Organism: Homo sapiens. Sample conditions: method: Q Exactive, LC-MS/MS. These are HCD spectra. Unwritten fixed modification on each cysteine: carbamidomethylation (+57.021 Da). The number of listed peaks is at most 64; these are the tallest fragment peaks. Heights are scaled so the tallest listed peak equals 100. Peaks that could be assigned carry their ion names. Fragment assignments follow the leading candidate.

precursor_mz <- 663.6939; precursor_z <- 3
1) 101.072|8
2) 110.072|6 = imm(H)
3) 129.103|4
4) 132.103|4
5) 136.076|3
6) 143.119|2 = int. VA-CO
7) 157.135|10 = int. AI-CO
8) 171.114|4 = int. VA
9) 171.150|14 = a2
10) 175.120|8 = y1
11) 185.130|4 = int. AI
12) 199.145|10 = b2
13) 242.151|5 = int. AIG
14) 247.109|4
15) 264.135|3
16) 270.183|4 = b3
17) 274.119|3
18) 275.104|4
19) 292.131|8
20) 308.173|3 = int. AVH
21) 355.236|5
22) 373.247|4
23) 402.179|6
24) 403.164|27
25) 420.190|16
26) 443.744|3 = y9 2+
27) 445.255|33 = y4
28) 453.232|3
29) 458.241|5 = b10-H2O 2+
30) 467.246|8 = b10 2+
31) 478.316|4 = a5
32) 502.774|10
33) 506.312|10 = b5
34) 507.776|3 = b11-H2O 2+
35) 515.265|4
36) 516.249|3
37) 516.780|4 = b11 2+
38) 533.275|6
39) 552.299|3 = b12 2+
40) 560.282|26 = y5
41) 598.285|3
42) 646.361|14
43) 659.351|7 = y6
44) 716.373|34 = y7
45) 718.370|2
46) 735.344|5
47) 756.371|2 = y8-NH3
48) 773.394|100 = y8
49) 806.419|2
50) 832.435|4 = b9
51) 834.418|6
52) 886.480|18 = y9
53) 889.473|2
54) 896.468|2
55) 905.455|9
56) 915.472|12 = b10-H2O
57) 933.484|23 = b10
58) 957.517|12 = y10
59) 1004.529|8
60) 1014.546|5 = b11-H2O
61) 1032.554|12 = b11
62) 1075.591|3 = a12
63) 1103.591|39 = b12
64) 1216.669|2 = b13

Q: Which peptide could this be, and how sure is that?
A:
1. VVAVHPGGDTVAIGGVDGNVR [0.99]

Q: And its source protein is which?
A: WD repeat-containing protein 1 (WDR1, O75083), residues 450 to 470.